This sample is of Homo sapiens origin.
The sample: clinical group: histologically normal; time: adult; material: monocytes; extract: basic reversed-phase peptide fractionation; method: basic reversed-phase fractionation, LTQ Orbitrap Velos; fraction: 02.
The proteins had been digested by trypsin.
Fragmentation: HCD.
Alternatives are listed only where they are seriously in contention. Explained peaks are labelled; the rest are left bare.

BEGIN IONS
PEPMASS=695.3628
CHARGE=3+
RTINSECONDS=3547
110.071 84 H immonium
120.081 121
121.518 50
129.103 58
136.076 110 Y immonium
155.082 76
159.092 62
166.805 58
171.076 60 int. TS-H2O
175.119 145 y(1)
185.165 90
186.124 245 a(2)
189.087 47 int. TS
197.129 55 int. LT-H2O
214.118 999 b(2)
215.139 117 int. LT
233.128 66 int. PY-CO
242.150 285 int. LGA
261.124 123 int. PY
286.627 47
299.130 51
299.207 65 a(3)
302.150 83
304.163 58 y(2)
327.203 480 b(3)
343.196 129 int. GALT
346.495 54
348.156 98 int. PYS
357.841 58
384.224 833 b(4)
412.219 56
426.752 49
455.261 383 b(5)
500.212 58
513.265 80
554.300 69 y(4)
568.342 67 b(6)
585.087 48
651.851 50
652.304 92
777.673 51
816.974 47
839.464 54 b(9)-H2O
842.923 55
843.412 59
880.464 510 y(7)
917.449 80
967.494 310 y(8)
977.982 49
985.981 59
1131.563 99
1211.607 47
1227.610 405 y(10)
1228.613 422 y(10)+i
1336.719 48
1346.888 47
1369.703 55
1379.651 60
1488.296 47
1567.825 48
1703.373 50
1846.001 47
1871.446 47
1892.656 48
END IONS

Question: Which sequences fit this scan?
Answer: [Carbamyl]-GLLGALTSTPYSPTQHLER
Estimated probability: 0.99
Close rivals: -

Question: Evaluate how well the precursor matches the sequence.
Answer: A theoretical m/z of 695.3639 puts the error at -1.6 ppm.

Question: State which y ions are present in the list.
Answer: y1, y2, y4, y7, y8 and y10.

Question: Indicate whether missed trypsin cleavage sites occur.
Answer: None present.